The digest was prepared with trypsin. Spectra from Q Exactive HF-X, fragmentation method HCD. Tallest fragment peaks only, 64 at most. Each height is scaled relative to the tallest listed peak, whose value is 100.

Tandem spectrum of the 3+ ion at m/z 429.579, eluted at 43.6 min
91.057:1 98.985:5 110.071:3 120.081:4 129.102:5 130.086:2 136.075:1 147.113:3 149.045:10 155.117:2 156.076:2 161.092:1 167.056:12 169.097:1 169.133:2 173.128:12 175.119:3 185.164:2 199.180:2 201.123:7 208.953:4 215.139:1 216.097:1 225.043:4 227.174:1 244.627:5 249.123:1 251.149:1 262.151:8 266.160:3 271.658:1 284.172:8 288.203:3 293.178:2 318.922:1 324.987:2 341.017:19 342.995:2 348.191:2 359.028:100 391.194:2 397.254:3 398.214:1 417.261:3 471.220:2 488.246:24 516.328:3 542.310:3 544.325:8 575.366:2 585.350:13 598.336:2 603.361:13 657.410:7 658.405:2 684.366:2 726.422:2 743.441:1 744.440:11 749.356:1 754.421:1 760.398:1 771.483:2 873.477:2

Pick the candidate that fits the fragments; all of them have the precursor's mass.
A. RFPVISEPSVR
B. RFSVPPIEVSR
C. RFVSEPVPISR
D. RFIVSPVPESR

Pick D, RFIVSPVPESR.

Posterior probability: 0.99
Fragment matches:
immonium F 120.08
y1 175.12
y4++ 244.63
y2 262.15
b5-H2O++ 293.18
y3 391.19
b3 417.26
y4-NH3 471.22
y4 488.25
b4 516.33
a5 575.37
b5-H2O 585.35
b5 603.36
y6 684.37
Another precursor seems to contribute: LSIFIHK/2 at m/z 429.27, with y1 147.11, b2 201.12, y2 284.17, y3 397.25, y4 544.33, y5 657.41, y6 744.44